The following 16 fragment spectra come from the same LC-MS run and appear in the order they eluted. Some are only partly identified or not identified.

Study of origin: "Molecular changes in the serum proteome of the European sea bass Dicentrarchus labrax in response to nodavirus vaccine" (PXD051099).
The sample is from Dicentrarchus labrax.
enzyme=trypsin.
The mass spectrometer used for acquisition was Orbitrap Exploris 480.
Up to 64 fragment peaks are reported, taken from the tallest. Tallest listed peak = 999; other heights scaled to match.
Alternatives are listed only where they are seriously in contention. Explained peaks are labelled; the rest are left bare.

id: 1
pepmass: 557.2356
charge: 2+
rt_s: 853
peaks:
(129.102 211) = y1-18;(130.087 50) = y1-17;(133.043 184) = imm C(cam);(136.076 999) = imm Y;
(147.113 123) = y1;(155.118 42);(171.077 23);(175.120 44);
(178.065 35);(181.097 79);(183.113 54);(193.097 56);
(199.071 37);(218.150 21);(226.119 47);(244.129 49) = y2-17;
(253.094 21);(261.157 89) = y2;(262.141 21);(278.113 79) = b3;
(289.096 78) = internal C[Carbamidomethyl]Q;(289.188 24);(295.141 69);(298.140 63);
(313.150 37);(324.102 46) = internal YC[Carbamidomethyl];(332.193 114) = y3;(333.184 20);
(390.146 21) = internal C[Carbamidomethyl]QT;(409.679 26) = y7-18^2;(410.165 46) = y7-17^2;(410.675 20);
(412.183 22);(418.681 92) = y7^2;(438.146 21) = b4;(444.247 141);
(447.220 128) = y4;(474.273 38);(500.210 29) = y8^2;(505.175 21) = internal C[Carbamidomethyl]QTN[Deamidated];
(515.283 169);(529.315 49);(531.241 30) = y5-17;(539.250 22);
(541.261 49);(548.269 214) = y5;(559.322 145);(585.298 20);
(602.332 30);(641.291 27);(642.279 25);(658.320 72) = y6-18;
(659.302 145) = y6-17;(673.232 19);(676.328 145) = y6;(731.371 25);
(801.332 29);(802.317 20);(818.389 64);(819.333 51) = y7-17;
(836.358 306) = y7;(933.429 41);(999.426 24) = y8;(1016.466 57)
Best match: GGYC[Carbamidomethyl]QTN[Deamidated]ANK
Conf.: probable
Lower-ranked matches: GGYC[Carbamidomethyl]QTNAN[Deamidated]K, unlikely

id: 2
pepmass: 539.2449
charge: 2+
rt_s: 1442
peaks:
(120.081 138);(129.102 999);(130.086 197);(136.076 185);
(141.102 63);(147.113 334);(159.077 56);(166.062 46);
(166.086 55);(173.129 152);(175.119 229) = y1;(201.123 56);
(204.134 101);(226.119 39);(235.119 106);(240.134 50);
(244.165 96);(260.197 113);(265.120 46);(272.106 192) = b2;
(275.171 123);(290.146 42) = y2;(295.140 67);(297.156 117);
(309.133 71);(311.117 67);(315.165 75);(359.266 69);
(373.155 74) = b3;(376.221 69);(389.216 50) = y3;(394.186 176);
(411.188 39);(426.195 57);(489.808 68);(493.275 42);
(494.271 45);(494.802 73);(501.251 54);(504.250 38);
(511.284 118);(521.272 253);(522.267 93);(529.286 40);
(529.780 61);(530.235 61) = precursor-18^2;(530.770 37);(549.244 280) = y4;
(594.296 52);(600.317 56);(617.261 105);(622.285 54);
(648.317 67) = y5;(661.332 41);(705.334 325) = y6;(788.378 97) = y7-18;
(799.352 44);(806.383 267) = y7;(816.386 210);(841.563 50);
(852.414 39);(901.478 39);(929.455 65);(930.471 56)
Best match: C[Pyro-carbamidomethyl]KTGVC[Carbamidomethyl]VDR
Conf.: likely

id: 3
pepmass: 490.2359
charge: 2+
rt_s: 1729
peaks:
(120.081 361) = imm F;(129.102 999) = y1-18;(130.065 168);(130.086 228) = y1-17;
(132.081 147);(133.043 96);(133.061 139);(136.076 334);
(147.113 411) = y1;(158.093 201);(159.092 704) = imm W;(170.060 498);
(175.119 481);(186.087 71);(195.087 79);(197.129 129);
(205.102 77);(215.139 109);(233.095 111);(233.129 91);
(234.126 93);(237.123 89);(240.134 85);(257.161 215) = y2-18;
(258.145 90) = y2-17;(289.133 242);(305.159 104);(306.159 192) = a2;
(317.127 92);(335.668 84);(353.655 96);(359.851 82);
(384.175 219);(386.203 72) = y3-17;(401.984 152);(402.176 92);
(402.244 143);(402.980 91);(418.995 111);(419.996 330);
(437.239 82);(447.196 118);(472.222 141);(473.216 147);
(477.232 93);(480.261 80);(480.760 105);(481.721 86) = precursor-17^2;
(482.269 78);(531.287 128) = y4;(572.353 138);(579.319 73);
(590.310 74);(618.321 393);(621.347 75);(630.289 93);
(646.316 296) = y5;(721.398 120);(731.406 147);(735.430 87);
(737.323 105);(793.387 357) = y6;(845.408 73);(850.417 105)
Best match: WFN[Deamidated]QQQK
Conf.: probable

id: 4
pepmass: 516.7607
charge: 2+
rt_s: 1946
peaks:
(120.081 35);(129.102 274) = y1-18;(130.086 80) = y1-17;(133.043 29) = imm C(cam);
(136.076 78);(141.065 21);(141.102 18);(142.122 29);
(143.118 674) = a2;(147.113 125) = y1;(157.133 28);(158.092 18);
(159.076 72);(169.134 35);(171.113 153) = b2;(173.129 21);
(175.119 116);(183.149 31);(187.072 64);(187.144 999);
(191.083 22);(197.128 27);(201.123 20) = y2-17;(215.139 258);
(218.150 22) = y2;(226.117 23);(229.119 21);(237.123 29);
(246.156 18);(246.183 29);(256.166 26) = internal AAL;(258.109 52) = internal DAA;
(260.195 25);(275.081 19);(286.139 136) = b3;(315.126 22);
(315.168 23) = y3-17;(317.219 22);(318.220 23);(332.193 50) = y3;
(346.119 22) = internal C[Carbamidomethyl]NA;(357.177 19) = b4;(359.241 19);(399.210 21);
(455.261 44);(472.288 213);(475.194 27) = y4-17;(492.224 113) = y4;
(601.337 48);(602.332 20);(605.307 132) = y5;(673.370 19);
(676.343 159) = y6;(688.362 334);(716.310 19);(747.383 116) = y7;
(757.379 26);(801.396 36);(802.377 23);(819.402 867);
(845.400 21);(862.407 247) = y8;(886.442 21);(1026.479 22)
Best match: GIDAALC[Carbamidomethyl]NAK
Conf.: confident

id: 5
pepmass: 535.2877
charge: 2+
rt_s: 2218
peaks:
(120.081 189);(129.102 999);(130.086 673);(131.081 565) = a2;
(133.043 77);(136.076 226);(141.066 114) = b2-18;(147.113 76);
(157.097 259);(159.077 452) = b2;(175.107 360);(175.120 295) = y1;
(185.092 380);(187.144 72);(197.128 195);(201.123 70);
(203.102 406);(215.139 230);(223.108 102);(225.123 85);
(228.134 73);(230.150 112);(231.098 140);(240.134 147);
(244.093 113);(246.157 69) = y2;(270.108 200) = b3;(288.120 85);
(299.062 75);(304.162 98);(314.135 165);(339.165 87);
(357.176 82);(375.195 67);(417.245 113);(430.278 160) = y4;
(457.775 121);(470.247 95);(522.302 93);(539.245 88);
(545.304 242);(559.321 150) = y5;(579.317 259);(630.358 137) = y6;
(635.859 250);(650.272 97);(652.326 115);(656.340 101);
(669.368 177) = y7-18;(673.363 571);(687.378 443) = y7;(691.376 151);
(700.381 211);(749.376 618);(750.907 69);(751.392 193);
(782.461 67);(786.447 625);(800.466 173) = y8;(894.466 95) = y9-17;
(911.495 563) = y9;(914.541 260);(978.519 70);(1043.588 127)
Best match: SAE[Dehydrated]IGAEALAR
Conf.: probable

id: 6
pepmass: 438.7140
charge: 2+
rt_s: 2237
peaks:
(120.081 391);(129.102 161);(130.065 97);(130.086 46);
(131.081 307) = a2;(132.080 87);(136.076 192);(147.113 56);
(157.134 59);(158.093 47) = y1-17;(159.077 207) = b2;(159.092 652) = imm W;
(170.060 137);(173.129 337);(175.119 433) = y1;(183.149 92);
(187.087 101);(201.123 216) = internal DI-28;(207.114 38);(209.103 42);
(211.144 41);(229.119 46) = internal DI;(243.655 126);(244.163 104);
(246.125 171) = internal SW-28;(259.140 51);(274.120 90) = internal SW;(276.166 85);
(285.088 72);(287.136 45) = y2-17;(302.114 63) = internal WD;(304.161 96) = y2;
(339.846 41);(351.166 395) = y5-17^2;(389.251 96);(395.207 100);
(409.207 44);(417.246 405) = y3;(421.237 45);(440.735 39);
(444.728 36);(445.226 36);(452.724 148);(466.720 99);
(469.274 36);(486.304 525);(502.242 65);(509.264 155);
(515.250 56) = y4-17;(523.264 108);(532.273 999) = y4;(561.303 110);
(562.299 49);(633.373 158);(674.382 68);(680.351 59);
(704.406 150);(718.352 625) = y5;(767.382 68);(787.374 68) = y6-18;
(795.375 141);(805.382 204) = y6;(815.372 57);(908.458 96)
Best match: ASWDIER
Conf.: confident

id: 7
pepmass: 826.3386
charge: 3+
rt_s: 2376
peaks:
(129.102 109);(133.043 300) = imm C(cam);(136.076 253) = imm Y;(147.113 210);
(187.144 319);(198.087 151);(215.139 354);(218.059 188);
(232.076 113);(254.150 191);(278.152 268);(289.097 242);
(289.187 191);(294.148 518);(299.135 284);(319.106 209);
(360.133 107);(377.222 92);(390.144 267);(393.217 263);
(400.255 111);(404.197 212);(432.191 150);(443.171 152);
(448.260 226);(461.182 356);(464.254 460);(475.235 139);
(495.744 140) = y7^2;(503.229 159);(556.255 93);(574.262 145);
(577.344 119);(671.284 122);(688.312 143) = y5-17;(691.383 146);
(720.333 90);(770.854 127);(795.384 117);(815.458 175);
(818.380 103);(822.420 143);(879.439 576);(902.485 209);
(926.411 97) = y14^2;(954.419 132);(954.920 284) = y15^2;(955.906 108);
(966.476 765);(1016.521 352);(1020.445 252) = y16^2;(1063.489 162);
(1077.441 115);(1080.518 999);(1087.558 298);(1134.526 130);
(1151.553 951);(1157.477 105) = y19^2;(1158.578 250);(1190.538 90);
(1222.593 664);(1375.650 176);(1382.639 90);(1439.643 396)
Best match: YGGC[Carbamidomethyl]MGNQNNFEN[Deamidated]EREC[Carbamidomethyl]LQR
Conf.: possible
Lower-ranked matches: YGGC[Carbamidomethyl]MGN[Deamidated]QNNFENEREC[Carbamidomethyl]LQR, unlikely; YGGC[Carbamidomethyl]MGNQNN[Deamidated]FENEREC[Carbamidomethyl]LQR, unlikely; YGGC[Carbamidomethyl]MGNQN[Deamidated]NFENEREC[Carbamidomethyl]LQR, unlikely

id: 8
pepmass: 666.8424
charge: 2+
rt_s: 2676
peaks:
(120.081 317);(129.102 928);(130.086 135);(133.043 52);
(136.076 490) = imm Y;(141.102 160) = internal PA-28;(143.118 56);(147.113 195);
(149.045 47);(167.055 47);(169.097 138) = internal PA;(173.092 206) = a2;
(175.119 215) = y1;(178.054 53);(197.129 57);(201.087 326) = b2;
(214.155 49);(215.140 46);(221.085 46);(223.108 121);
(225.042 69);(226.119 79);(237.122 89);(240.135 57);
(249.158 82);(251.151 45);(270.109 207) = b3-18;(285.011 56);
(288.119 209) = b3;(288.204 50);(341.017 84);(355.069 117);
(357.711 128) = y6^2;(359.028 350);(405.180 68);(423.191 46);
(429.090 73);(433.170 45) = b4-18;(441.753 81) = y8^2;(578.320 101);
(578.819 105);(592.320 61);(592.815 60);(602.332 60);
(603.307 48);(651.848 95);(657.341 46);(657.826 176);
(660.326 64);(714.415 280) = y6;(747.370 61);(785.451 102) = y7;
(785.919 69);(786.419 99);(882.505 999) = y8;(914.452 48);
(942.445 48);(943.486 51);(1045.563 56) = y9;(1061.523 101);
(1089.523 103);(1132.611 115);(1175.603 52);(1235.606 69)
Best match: AESYPAPIETVR
Conf.: confident

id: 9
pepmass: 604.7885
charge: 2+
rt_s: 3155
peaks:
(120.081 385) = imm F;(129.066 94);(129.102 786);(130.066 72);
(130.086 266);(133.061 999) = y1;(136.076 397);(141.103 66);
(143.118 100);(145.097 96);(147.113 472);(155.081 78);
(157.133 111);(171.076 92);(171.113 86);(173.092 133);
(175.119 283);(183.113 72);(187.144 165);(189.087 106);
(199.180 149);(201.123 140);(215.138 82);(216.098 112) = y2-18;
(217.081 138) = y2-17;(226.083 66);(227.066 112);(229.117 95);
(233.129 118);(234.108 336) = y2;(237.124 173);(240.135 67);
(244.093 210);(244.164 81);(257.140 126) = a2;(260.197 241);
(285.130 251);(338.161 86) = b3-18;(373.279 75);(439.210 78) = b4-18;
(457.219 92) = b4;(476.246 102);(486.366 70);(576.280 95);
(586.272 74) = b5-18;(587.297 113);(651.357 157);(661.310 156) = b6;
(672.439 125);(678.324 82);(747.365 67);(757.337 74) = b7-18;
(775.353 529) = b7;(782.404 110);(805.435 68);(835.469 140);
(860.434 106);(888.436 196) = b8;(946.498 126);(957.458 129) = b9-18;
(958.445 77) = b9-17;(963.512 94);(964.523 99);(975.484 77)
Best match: HFATFGNLSTN
Conf.: confident

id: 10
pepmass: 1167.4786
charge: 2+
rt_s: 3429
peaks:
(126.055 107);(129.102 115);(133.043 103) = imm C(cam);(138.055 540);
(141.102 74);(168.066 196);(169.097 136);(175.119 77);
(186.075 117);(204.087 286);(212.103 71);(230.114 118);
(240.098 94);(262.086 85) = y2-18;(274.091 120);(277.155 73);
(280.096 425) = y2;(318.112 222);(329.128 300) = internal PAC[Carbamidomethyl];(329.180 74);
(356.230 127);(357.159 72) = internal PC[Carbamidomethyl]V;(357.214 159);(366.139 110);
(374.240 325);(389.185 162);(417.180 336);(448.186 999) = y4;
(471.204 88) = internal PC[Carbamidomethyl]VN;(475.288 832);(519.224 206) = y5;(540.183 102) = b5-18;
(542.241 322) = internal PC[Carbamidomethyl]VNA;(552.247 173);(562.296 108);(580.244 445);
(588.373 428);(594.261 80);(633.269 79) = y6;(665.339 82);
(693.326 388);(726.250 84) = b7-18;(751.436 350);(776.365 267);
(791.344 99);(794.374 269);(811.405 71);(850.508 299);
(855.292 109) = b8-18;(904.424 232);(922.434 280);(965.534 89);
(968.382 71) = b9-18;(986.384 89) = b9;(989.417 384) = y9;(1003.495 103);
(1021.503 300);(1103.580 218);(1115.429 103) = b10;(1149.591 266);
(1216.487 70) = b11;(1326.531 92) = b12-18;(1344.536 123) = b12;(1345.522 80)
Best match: EGPNC[Carbamidomethyl]GEELETQPC[Carbamidomethyl]VNAPAC[Carbamidomethyl]T at M+1
Conf.: probable

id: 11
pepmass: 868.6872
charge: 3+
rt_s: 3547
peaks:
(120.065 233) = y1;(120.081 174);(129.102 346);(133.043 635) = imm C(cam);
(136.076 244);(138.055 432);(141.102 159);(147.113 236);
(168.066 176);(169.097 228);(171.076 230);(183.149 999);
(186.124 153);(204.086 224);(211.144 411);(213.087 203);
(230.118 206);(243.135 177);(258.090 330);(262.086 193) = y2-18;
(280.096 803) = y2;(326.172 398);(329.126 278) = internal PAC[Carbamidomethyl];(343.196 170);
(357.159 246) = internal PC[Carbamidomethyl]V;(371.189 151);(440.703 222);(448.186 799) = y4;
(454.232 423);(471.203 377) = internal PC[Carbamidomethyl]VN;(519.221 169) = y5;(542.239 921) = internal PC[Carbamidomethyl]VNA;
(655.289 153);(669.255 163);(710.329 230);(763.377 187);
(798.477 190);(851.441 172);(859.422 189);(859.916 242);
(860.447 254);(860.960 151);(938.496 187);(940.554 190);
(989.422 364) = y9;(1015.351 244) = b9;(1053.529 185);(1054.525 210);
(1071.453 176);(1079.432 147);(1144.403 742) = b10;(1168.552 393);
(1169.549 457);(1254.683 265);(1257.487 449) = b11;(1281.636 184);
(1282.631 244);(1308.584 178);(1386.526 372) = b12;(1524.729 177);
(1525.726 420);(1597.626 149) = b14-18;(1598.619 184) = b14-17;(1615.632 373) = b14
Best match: C[Pyro-carbamidomethyl]KEGPNC[Carbamidomethyl]GEELETQPC[Carbamidomethyl]VNAPAC[Carbamidomethyl]T
Conf.: unlikely

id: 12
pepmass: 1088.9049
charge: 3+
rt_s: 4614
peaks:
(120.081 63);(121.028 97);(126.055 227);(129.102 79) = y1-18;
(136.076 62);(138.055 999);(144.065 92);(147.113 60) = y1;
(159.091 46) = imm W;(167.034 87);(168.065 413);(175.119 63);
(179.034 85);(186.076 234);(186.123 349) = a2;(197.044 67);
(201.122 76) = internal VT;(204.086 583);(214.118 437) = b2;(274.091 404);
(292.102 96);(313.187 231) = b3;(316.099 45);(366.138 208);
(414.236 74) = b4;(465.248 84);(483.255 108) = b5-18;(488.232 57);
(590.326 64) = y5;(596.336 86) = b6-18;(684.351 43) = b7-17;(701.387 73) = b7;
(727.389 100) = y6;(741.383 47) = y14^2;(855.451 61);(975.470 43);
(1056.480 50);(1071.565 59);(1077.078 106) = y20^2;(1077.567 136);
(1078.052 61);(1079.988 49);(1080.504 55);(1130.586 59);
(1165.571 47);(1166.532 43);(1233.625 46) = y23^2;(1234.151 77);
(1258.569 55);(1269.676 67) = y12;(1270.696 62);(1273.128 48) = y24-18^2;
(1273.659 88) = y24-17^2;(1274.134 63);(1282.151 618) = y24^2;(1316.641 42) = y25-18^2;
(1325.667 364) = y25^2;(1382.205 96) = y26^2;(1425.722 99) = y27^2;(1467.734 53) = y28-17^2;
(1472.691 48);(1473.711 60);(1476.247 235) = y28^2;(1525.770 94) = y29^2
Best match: NVVTSLSPPTDLRVESSPDTGALTVHWVASK at M+1
Conf.: probable

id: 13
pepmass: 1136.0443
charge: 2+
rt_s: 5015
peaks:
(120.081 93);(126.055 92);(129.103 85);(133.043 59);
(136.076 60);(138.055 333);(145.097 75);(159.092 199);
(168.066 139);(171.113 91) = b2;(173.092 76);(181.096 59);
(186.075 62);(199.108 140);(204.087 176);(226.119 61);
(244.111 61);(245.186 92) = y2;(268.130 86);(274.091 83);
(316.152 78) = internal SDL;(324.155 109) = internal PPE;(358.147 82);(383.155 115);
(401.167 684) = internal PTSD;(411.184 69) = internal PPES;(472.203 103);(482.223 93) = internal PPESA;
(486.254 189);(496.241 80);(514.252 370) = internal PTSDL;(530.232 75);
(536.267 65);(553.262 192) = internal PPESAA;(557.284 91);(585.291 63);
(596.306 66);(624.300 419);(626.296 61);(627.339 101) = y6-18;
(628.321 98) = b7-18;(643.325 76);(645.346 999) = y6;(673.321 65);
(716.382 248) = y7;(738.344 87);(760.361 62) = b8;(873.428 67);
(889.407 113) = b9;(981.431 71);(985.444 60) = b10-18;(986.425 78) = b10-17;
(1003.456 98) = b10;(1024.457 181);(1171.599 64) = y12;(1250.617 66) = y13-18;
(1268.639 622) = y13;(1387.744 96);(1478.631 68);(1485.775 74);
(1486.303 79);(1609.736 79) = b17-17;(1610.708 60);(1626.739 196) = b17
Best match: GIMTTAANENPPESAAAPTSDLL
Conf.: probable

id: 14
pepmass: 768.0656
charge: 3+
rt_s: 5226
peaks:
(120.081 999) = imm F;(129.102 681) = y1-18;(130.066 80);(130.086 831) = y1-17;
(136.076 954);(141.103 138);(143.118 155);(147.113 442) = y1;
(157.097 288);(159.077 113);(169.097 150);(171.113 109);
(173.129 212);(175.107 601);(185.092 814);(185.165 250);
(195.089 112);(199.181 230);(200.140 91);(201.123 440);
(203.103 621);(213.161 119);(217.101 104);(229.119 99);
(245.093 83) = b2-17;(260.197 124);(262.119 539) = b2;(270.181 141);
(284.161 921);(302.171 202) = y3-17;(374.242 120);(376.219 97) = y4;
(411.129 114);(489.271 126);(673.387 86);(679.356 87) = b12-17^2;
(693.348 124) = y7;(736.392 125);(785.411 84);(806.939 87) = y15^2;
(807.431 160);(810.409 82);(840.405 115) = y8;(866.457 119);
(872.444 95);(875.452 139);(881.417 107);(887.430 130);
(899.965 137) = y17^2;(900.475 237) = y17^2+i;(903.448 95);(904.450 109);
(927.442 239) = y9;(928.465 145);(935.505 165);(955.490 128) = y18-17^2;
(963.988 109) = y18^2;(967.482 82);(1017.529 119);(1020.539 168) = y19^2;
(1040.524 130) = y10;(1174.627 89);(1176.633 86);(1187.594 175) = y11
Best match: FNIQADSPIKFLSFSTEGATK at M+1
Conf.: confident

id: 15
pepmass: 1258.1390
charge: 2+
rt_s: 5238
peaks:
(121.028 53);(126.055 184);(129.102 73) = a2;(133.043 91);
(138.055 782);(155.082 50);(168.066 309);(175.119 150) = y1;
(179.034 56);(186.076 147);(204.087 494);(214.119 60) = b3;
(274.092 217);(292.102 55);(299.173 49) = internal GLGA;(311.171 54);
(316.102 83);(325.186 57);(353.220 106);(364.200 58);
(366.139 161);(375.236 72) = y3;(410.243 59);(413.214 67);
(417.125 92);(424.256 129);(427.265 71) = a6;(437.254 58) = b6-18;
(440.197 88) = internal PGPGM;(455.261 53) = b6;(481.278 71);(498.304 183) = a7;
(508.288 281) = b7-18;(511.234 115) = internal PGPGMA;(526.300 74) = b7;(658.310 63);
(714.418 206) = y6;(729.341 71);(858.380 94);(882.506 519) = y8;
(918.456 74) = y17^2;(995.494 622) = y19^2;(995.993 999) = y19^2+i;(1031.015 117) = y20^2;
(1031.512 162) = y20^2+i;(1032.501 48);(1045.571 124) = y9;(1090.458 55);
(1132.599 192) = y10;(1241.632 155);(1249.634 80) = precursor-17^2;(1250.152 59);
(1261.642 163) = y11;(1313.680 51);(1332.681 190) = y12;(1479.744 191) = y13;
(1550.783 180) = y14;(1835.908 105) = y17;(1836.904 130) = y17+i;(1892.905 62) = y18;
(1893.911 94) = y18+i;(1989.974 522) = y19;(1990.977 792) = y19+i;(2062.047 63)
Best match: GVGLGAAPGPGMAFAESYPAPIETVR
Conf.: confident

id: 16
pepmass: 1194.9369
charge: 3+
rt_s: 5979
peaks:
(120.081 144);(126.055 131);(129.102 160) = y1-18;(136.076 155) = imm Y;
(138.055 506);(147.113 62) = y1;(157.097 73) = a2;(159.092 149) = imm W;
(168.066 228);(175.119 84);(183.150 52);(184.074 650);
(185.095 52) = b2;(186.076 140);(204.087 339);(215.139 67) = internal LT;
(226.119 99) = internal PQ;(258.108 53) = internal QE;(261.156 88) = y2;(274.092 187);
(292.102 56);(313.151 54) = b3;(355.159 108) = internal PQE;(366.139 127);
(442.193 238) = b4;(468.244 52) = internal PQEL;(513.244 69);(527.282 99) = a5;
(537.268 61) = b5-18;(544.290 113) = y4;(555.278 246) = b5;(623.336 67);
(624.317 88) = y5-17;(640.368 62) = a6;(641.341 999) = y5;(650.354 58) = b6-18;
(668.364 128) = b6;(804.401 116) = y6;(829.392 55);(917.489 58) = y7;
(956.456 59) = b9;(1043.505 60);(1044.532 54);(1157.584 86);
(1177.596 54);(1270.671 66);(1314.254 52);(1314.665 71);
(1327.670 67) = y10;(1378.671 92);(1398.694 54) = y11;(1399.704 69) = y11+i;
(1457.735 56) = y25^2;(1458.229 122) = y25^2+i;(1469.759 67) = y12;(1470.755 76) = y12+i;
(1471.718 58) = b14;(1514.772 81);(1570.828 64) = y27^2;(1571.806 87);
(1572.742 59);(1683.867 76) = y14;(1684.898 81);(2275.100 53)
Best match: SPQELLC[Carbamidomethyl]GASLISDQWILTAAHC[Carbamidomethyl]ILYPPWNK at M+1
Conf.: probable